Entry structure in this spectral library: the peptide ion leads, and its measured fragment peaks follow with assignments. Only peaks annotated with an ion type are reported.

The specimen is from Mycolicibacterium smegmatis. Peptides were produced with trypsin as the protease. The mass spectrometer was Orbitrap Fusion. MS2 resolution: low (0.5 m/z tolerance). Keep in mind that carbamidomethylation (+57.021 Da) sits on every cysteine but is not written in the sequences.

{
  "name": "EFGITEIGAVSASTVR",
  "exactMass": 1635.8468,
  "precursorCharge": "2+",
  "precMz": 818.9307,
  "ions": [[847.53, 100, "y9"], [1190.71, 66, "y12"], [620.27, 45, "y6"], [1089.65, 35, "y11"], [259.10, 34, "b2-H2O"], [960.71, 31, "y10"], [175.10, 29, "y1"], [719.41, 21, "y7"], [334.19, 19, "b3"], [530.31, 18, "b5-H2O"], [848.45, 17, "y9 isotope"], [249.17, 14, "a2"], [419.28, 14, "a4"], [961.67, 14, "y10 isotope"], [1191.70, 12, "y12 isotope"], [120.19, 11, "imm(F)"], [659.35, 10, "b6-H2O"], [1090.68, 10, "y11 isotope"], [829.43, 10, "b8-H2O"]]
}
Posterior probability: 99%

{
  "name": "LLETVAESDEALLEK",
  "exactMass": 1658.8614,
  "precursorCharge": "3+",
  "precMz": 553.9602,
  "ions": [[199.21, 100, "a2"], [389.23, 79, "y3"], [573.35, 64, "y5"], [276.07, 61, "y2"], [502.30, 56, "y4"], [904.49, 56, "y8"], [227.18, 55, "b2"], [702.39, 50, "y6"], [129.12, 39, "y1-H2O"], [147.09, 36, "y1"], [817.50, 30, "y7"], [538.28, 29, "b5-H2O"], [356.18, 28, "b3"], [574.27, 25, "y5 isotope"], [905.46, 23, "y8 isotope"], [457.31, 23, "b4"], [556.38, 19, "b5"], [1033.57, 19, "y9"], [703.32, 18, "y6 isotope"], [818.36, 17, "y7 isotope"], [627.30, 14, "b6 or b12-H2O++"], [1015.50, 14, "y9-H2O"]]
}
Posterior probability: 99%

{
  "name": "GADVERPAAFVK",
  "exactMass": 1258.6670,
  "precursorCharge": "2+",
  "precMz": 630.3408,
  "ions": [[1014.48, 100, "b10"], [147.15, 91, "y1"], [129.13, 67, "b2"], [867.38, 62, "b9"], [1015.65, 59, "b10 isotope"], [120.22, 38, "imm(F)"], [246.16, 33, "y2"], [868.42, 33, "b9 isotope"], [393.35, 30, "y3"], [1114.60, 26, "y10-NH3"], [244.19, 24, "b3"], [1113.62, 23, "b11"], [771.46, 22, "y7-NH3"], [632.37, 19, "y6"], [566.58, 16, "y10++"], [917.52, 15, "y8"], [509.06, 15, "y9++"], [1131.62, 15, "y10"], [796.39, 11, "b8"], [628.32, 9, "b6"]]
}
Posterior probability: 99%